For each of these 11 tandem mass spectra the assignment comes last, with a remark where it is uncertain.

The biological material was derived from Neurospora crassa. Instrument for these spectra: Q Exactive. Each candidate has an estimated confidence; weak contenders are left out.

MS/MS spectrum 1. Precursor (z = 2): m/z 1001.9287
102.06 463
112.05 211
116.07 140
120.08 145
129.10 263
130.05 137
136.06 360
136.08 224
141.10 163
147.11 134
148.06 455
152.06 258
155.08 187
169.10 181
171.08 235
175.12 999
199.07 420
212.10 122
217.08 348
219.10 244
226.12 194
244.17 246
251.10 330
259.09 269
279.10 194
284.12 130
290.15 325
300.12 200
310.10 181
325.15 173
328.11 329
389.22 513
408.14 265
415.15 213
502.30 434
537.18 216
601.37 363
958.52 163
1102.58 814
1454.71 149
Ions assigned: no ion series assigned
Leading candidate: unknown

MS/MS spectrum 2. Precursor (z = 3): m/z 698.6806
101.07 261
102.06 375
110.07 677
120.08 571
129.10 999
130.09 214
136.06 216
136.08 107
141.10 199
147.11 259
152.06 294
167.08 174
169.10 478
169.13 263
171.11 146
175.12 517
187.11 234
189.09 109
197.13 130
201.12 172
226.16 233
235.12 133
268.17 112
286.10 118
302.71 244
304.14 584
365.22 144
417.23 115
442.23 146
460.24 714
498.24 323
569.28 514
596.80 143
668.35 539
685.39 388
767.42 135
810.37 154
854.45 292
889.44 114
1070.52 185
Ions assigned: no ion series assigned
Leading candidate: none found

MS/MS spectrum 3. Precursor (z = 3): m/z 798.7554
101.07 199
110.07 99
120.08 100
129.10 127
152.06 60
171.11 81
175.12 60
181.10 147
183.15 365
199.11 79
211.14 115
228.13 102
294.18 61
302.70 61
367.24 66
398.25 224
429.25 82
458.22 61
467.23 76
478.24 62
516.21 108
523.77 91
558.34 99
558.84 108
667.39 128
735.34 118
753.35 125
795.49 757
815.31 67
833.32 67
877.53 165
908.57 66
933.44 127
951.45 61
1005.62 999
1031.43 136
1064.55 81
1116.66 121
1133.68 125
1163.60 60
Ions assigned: no ion series assigned
Leading candidate: no confident match

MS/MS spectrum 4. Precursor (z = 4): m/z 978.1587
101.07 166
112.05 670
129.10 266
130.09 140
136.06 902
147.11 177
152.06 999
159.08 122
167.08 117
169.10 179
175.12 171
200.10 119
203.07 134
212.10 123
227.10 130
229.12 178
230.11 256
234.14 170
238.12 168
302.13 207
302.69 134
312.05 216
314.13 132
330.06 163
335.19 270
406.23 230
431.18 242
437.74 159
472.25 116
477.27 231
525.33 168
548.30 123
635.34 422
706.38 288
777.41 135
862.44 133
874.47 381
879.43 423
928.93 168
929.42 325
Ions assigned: no ion series assigned
Leading candidate: unknown

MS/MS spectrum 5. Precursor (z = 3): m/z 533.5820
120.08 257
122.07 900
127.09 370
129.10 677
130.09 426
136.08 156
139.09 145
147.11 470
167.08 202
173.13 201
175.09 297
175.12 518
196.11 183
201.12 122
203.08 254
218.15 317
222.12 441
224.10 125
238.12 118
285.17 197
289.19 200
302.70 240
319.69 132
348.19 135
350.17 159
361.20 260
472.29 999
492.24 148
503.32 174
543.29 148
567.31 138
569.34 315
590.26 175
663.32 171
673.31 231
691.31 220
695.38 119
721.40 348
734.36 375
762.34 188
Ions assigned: no ion series assigned
Leading candidate: none found

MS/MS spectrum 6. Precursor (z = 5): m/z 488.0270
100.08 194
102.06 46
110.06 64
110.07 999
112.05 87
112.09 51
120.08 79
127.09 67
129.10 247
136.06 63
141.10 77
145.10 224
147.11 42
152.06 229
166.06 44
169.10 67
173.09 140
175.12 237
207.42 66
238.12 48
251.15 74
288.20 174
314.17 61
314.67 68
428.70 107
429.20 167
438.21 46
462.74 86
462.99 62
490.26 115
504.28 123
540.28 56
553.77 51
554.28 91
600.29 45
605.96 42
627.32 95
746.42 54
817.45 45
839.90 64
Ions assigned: no ion series assigned
Leading candidate: no peptide assigned

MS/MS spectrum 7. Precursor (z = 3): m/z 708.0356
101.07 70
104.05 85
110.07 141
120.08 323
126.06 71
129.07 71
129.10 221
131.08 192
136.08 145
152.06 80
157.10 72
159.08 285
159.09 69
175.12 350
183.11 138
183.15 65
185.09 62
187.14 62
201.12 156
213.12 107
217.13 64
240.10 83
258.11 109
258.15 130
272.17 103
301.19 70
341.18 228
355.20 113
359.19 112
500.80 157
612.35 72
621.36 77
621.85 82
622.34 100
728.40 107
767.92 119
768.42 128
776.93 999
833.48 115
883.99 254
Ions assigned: no ion series assigned
Leading candidate: unknown

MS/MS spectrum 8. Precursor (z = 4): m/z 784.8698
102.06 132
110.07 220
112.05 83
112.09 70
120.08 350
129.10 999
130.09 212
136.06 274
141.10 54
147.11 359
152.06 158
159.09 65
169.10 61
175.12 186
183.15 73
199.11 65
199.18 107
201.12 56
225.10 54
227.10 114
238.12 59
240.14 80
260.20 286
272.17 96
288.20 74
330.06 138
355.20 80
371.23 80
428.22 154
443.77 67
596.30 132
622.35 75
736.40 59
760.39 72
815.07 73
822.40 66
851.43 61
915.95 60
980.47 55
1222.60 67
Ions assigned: no ion series assigned
Leading candidate: no peptide assigned

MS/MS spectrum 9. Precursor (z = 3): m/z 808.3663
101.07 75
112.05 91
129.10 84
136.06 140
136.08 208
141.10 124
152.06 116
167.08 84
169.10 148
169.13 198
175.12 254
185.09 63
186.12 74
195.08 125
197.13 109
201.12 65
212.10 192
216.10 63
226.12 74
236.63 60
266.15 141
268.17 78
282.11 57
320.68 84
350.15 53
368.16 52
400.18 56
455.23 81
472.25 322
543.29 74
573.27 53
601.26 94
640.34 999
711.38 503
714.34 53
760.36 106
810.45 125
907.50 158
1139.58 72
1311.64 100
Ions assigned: immonium Q = 101.07; immonium Y = 136.08; int AP-CO = 141.10; int PS-H2O = 167.08; int AP = 169.10; int PV-CO = 169.13; y1 = 175.12; int PS = 185.09; b2-NH3 = 195.08; int PV = 197.13; int SL = 201.12; b2 = 212.10; int SQ = 216.10; y4^2 = 236.63; int PAP = 266.15; int PVA = 268.17; b3-NH3 = 282.11; y6^2 = 320.68; b4-H2O = 368.16; int PSSQ = 400.18; y4-NH3 = 455.23; y4 = 472.25; y5 = 543.29; a6 = 573.27; b6 = 601.26; y6 = 640.34; y7 = 711.38; b7 = 714.34; y8 = 810.45; y9 = 907.50; y11-H3PO4 = 1139.58; y13-H3PO4 = 1311.64
Leading candidate: NPSSQSLNSVGDYS[Phospho]PVAPAPAER (98%)
Modifications: phosphorylation on S14
Order not fixed by the main ion series: N1-P2, S3-S6, N8-S14, P20-E22

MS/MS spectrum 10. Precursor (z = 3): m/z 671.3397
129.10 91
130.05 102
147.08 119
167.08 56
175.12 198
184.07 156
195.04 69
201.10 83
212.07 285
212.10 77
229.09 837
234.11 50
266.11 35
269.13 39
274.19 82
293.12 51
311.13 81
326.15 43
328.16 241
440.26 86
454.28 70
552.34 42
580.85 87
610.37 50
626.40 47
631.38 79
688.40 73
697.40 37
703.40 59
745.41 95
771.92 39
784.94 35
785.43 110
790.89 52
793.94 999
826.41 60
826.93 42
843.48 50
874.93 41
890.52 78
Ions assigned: y1 = 175.12; a2 = 201.10; b2-NH3 = 212.07; int PN = 212.10; b2 = 229.09; y2 = 274.19; b3-NH3 = 311.13; int PNN = 326.15; b3 = 328.16; y4-H3PO4 = 440.26; y8-H3PO4^2 = 454.28; y10-H3PO4^2 = 552.34; y11-H3PO4^2 = 580.85; y12-H3PO4^2 = 631.38; y13-H3PO4^2 = 688.40; y14-H3PO4^2 = 745.41; y15-H3PO4^2 = 793.94; y16-H3PO4^2 = 843.48
Leading candidate: NNVPNNTGPVPTRLPS[Phospho]VR (85%); NNVPNNTGPVPT[Phospho]RLPSVR (10%)
The fragments leave the site open.
Modifications: phosphorylation on S16
Order not fixed by the main ion series: P4-S16

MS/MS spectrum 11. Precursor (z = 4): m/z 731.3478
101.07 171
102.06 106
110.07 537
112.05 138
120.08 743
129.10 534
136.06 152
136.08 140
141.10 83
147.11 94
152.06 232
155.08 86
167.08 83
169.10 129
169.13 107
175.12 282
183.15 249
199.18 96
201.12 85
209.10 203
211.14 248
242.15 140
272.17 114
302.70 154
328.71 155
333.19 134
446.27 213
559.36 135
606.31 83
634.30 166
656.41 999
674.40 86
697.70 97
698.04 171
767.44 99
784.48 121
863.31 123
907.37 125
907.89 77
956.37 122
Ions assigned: no ion series assigned
Leading candidate: none found